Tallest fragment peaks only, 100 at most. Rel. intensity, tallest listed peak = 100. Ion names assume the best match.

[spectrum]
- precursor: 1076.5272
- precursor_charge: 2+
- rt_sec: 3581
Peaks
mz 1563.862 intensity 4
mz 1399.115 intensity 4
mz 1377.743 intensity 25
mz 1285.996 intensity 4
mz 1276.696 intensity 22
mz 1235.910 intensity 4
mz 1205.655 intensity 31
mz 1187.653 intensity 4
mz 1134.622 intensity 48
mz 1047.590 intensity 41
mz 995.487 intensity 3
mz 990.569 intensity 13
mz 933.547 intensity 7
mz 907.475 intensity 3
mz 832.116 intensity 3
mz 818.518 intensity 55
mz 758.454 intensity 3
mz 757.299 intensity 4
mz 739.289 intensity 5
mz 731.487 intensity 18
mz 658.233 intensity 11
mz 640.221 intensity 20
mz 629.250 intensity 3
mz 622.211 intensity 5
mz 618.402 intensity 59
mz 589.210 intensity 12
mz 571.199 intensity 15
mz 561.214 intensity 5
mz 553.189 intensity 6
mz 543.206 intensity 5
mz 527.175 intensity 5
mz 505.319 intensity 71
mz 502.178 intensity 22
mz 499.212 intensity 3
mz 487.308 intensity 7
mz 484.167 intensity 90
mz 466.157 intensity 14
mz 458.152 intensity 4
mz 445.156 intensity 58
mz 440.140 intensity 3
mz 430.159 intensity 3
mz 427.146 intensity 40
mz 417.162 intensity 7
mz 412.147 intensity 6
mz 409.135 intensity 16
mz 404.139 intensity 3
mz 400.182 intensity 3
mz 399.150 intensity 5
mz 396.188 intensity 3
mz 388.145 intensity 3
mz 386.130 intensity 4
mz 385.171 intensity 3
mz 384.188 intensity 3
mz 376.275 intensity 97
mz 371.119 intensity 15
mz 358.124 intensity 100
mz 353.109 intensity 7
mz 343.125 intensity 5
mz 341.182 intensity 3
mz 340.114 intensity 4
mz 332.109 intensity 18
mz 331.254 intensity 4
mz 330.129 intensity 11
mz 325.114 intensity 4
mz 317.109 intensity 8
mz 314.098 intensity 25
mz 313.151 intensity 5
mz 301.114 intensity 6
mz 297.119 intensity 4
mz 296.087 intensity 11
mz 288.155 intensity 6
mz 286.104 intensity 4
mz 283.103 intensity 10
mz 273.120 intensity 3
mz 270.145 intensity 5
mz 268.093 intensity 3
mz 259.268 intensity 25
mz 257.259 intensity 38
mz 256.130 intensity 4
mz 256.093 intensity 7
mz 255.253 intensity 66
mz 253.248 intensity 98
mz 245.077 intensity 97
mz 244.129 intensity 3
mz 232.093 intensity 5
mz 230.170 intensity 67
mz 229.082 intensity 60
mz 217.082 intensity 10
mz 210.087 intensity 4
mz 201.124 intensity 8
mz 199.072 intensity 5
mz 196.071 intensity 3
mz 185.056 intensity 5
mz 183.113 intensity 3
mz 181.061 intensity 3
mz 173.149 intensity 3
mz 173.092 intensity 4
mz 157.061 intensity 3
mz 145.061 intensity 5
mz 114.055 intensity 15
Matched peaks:
b1 114.055
SG internal 145.061
TA internal 173.092
VT-H2O internal 183.113
ES-H2O internal 199.072
VT internal 201.124
ES internal 217.082
b2 229.082
whole tag 230.170
SGS internal 232.093
TAA internal 244.129
DE internal 245.077
SVT-H2O internal 270.145
ASGG internal 273.120
SVT internal 288.155
DES-H2O internal 314.098
SGGD internal 317.109
a3 330.129
DES internal 332.109
b3-H2O 340.114
b3 358.124
y1 376.275
a4 417.162
b4-H2O 427.146
b4 445.156
b5-H2O 484.167
y2-H2O 487.308
b5 502.178
y2 505.319
a6 561.214
b6-H2O 571.199
b6 589.210
y3 618.402
b7-H2O 658.233
y4 731.487
b8-H2O 757.299
y5 818.518
y6 933.547
y7 990.569
y8 1047.590
y9 1134.622
y10-H2O 1187.653
y10 1205.655
y11 1276.696
y12 1377.743
Shortlist: {"[Acetyl]-ADESGSSVTAASGGDSLLEK[TMT6plex]": "99%"}
Molecular formula: C85[13C]4H147N22[15N]O38
Precursor mass error: +0.8 ppm
Matched intensity: 71%
Cleavages seen: 18 of 19
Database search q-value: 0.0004
From protein: Reticulon-like protein (KIW84_045352, A0A9D4XIC9)
Residues: 2-21
Observed mass: 2151.040 Da
Order not fixed by the main ion series: S7-V8

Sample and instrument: Sample from Lathyrus oleraceus subsp. oleraceus. The sample: material: seed protein isolate. Digestion of the proteins employed trypsin. Acquisition was done on Q Exactive.